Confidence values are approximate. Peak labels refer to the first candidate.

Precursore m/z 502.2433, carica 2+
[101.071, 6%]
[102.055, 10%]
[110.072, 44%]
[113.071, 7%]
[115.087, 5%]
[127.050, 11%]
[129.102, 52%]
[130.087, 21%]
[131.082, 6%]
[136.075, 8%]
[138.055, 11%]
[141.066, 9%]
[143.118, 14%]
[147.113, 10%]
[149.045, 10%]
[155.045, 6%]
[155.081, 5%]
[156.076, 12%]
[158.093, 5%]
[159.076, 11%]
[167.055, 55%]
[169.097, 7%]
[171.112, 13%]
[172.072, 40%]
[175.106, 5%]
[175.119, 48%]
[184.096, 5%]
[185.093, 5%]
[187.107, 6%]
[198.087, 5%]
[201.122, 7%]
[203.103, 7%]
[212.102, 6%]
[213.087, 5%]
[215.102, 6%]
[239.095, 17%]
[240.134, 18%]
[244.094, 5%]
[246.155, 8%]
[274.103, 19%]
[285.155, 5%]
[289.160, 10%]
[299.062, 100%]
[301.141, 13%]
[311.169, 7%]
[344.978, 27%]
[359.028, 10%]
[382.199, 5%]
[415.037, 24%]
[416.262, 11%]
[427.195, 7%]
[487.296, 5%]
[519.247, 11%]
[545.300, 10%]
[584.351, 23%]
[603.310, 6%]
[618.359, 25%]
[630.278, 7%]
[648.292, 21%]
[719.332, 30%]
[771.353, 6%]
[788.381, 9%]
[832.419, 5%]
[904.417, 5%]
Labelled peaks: 175.119 is y1 +R | 289.160 is y2 +N | 519.247 is y4 +TE | 648.292 is y5 +E | 719.332 is y6 +A | 832.419 is y7 +L | 172.072 is b2 +GN | 285.155 is b3 +L | 158.093 is y1-NH3 | 630.278 is y5-H2O | 155.045 is b2-NH3 | 102.055 is imm. E
Interpretation: GNLAETENR [99%]
Molecular formula: C39H66N14O17 | Intensity explained: 21% | From protein: Keratin, type I cytoskeletal 17 (KRT17, Q04695) | Location: 326-334

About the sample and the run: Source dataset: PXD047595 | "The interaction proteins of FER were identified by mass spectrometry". The biological material was derived from Arabidopsis thaliana. Enzyme used for proteolysis: trypsin. Fragment spectra were generated by HCD and measured on Q Exactive Plus.